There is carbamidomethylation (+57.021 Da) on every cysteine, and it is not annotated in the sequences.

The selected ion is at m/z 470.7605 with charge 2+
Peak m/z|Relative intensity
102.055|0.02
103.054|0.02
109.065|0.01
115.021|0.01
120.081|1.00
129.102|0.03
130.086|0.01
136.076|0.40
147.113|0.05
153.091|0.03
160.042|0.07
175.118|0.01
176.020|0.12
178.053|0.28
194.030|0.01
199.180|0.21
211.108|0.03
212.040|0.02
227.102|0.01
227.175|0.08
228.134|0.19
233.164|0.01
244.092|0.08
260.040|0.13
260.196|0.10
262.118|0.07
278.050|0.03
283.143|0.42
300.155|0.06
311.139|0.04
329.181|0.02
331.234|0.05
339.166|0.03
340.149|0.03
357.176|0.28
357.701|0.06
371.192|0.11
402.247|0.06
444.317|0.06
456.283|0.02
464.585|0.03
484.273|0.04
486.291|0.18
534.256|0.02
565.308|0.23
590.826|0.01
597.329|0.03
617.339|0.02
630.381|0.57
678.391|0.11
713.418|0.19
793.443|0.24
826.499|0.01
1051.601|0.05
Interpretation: FYGELALK - very strong
Molecular formula: C46H69N9O12 | Calculated monoisotopic mass: 939.5066 Da | Intensity explained: 52% | Backbone bonds with an ion: 6 of 7 | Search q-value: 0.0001 | Protein: DNA-dependent protein kinase catalytic subunit (PRKDC, P78527) | Position in protein: 156-163 | Taxon: Homo sapiens | Observed mass: 939.506 Da | Residues whose order the peaks leave open: G3-E4
Fragment ions: 147.113 (y1), 260.196 (y2), 331.234 (y3), 444.317 (y4), 630.381 (y6), 793.443 (y7), 311.139 (b2), 129.102 (y1-H2O), 130.086 (y1-NH3), 283.143 (a2), 300.155 (internal-GEL), 371.192 (internal-GELA), 102.055 (imm(E)), 120.081 (imm(F)), 136.076 (imm(Y))

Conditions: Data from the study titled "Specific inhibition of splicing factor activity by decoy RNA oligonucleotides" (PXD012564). Taxonomy: Homo sapiens. Sample conditions: strain: HEK293; material: nuclear extract; extract: biotinylated RNA oligonucleotide pull-down. Proteins were cut into peptides with trypsin. MS instrument: Q Exactive. These are deconvoluted peaks, so an ion of higher charge, the precursor included, can appear at its 1+ m/z.